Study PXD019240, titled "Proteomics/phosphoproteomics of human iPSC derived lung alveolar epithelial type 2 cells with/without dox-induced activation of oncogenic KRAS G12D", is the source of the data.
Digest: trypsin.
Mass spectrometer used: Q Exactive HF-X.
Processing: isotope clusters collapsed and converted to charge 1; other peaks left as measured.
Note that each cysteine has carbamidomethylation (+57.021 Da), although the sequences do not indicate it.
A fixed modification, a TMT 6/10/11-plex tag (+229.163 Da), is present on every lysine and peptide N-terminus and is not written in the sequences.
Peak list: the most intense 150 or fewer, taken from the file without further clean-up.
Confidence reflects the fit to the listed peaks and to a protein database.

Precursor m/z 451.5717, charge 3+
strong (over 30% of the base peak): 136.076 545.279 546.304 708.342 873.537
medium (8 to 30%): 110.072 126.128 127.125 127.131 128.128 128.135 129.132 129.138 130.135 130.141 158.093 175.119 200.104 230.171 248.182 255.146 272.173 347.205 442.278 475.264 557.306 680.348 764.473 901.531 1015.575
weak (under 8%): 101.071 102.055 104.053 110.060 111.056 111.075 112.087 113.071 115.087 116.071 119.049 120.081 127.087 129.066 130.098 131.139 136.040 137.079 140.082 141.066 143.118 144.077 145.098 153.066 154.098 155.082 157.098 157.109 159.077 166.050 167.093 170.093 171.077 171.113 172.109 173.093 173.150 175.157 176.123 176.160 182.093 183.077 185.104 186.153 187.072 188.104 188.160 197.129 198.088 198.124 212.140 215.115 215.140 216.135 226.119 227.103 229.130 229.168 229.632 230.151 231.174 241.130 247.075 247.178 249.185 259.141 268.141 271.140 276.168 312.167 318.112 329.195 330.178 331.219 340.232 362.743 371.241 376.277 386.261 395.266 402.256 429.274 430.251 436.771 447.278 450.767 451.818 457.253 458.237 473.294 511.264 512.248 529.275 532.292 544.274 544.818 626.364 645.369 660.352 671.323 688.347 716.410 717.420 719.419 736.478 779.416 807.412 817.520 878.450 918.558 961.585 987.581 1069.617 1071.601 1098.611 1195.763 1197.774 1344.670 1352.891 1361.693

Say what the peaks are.
m/z 101.071: immonium Q
m/z 102.055: immonium E
m/z 112.087: immonium R-NH3
m/z 126.128: reporter ion
m/z 127.125: reporter ion
m/z 127.131: reporter ion
m/z 128.128: reporter ion
m/z 128.135: reporter ion
m/z 129.132: reporter ion
m/z 129.138: reporter ion
m/z 130.135: reporter ion
m/z 130.141: reporter ion
m/z 131.139: reporter ion
m/z 136.076: immonium Y
m/z 137.079: immonium Y isotope
m/z 143.118: VA-CO internal
m/z 145.098: AT-CO internal
m/z 155.082: AT-H2O internal
m/z 157.109: y1-H2O
m/z 158.093: y1-NH3
m/z 159.077: AD-CO internal
m/z 171.113: VA internal
m/z 172.109: AQ-CO internal
m/z 173.093: AT internal
m/z 175.119: y1
m/z 176.123: y1 isotope
m/z 187.072: AD internal
m/z 200.104: AQ internal
m/z 229.130: y4-H2O²⁺
m/z 229.632: y4-H2O²⁺ isotope
m/z 230.171: cleaved tag
m/z 231.174: cleaved tag isotope
m/z 259.141: y2-NH3
m/z 271.140: AQA internal
m/z 276.168: y2
m/z 329.195: y3-H2O
m/z 330.178: y3-NH3
m/z 331.219: a1
m/z 347.205: y3
m/z 402.256: a2
m/z 430.251: b2
m/z 457.253: y4-H2O
m/z 458.237: y4-NH3
m/z 475.264: y4
m/z 529.275: y5-NH3
m/z 545.279: b3
m/z 546.304: y5
m/z 645.369: y6
m/z 680.348: a4
m/z 708.342: b4
m/z 779.416: a5
m/z 807.412: b5
m/z 878.450: b6

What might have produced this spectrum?
EADYVAQATR, 0.99

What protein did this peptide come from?
Heme-binding protein 1 (HEBP1, Q9NRV9), residues 141 to 150.